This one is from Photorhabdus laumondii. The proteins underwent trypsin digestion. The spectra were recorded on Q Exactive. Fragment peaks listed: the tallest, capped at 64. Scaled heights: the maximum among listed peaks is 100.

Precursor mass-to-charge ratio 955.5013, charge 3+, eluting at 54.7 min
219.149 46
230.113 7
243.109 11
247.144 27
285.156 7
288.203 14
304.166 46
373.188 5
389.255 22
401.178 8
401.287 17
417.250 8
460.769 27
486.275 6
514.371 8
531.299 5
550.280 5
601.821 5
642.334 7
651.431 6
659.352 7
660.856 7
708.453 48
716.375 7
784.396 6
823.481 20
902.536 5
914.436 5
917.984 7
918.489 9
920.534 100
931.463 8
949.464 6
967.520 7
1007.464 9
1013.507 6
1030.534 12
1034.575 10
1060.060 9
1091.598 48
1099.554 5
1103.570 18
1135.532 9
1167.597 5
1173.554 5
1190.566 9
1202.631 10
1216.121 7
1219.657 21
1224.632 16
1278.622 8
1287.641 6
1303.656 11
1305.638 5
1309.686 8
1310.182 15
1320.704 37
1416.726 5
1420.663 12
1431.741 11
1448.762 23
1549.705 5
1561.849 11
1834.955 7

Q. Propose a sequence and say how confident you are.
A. FVGINQSGQVC[Carbamidomethyl]LLQTQGNPN[Deamidated]GHIILR (0.99)

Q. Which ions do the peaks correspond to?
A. a_2 219.149 | int. QT 230.113 | int. NQ 243.109 | b_2 247.144 | int. GIN 285.156 | y_2 288.203 | b_3 304.166 | int. VC[Carbamidomethyl]L 373.188 | a_4 389.255 | int. QSGQ 401.178 | y_3 401.287 | b_4 417.250 | y_8++ 460.769 | int. VC[Carbamidomethyl]LL 486.275 | y_4 514.371 | y_11-NH3++ 601.821 | y_5 651.431 | b_6 659.352 | y_12++ 660.856 | y_6 708.453 | y_13-NH3++ 716.375 | y_7 823.481 | b_9-NH3 914.436 | y_16++ 917.984 | y_16++ 13C 918.489 | y_8 920.534 | b_9 931.463 | y_17++ 967.520 | b_10-NH3 1013.507 | b_10 1030.534 | y_9 1034.575 | y_19++ 1060.060 | y_10 1091.598 | y_20++ 1103.570 | y_21++ 1167.597 | b_11 1190.566 | y_11-NH3 1202.631 | y_22-NH3++ 1216.121 | y_11 1219.657 | y_22++ 1224.632 | b_12 1303.656 | y_24++ 1309.686 | y_24++ 13C 1310.182 | y_12 1320.704 | b_13 1416.726 | y_13-NH3 1431.741 | y_13 1448.762 | y_14 1561.849 | y_16 1834.955